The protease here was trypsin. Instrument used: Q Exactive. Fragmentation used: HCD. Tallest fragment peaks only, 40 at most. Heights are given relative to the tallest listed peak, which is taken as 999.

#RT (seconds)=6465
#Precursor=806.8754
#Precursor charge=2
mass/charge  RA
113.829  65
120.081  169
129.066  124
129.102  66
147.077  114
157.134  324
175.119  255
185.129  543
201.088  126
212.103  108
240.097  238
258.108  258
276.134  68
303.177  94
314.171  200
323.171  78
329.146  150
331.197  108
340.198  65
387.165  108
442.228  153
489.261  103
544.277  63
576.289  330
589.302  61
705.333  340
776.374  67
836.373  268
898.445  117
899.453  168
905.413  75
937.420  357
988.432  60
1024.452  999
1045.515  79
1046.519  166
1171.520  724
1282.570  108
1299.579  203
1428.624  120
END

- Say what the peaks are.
  175.119 (y1+); 303.177 (y2+); 489.261 (y3+); 576.289 (y4+); 705.333 (y5+); 836.373 (y6+); 937.420 (y7+); 1024.452 (y8+); 1171.520 (y9+); 1299.579 (y10+); 1428.624 (y11+); 185.129 (b2+); 314.171 (b3+); 442.228 (b4+); 589.302 (b5+); 157.134 (a2+); 201.088 (int AE); 240.097 (int EQ-H2O); 258.108 (int EQ); 276.134 (int QF); 329.146 (int AEQ); 120.081 (Imm-F)

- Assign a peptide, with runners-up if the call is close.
  * LAEQFSTMESWQR | 99%